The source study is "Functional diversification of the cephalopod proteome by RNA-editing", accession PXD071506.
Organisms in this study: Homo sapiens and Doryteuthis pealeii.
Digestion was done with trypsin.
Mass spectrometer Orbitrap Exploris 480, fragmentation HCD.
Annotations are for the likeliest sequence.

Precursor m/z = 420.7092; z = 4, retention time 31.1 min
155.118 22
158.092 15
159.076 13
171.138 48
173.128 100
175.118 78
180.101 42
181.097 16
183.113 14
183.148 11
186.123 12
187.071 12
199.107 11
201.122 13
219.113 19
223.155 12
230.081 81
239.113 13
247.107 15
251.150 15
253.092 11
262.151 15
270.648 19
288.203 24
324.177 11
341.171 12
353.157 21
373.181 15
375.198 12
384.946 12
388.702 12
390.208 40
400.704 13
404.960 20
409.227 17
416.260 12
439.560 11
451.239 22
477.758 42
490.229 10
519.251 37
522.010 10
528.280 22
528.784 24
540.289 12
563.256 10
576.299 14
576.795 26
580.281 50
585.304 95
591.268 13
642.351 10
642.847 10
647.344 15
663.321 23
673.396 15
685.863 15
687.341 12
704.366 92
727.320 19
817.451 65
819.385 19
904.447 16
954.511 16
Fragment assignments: 175.118 -> y1; 262.151 -> y2; 390.208 -> y3; 519.251 -> y4; 647.344 -> y5; 324.177 -> y5^2+; 704.366 -> y6; 817.451 -> y7; 409.227 -> y7^2+; 954.511 -> y8; 477.758 -> y8^2+; 528.280 -> y9^2+; 585.304 -> y10^2+; 158.092 -> y1-NH3; 373.181 -> y3-NH3; 687.341 -> y6-NH3; 576.299 -> y10-H2O^2+; 576.795 -> y10-NH3^2+; 247.107 -> b2-CH4SO; 173.128 -> SI-CO internal; 183.113 -> SI-H2O internal; 186.123 -> GK internal; 201.122 -> SI internal; 223.155 -> HL-CO internal; 239.113 -> TH internal; 251.150 -> HL internal; 353.157 -> NTH internal; 528.784 -> y9^2+ iso1
Rank 1: YM[Oxidation]SINTHLGKEQSR (0.99)
Monoisotopic mass: 1678.8097 Da | Backbone bonds with an ion: 10 of 13 | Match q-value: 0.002 | Neutral mass: 1678.808 Da | Stretches of unproven order: Y1-I4